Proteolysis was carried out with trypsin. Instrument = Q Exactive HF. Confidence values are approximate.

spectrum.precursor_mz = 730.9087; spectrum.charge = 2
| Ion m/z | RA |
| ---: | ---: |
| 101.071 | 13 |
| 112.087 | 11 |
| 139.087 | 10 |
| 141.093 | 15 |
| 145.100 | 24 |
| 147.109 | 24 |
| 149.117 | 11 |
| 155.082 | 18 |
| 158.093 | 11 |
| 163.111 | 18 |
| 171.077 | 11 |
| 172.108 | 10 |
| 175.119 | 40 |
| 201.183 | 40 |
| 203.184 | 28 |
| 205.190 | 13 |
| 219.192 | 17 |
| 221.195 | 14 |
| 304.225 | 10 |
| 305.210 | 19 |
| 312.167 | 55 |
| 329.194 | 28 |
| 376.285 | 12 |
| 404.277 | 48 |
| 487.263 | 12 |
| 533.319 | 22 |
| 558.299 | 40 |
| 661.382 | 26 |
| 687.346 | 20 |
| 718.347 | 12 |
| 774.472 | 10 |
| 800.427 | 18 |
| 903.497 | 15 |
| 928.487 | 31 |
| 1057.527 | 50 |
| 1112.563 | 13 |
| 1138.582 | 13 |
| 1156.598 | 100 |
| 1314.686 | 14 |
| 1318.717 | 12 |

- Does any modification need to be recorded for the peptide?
  Yes, modified as follows: an iTRAQ 8-plex tag on the N-terminus.

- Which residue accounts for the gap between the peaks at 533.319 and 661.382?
  The spacing comes out at 128.063. That corresponds to glutamine (Q), residue mass 128.059.

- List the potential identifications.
  1. [iTRAQ8plex]-VEQIEAGTPGR (0.90)

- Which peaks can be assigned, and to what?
  101.07: Q immonium; 112.09: R-NH3 immonium; 155.08: int(PG); 158.09: y1-NH3; 175.12: y1; 305.21: intact tag; 312.17: y3-NH3; 329.19: y3; 376.29: a1; 404.28: b1; 487.26: y5; 533.32: b2; 558.30: y6; 661.38: b3; 687.35: y7; 774.47: b4; 800.43: y8; 928.49: y9; 1057.53: y10

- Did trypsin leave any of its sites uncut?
  No missed cleavages.

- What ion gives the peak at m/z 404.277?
  The peak at m/z 404.277 comes from b1, that is, the first residue (V), charge 1+.

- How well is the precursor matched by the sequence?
  Error in ppm: +6.2 (calculated m/z 730.9042).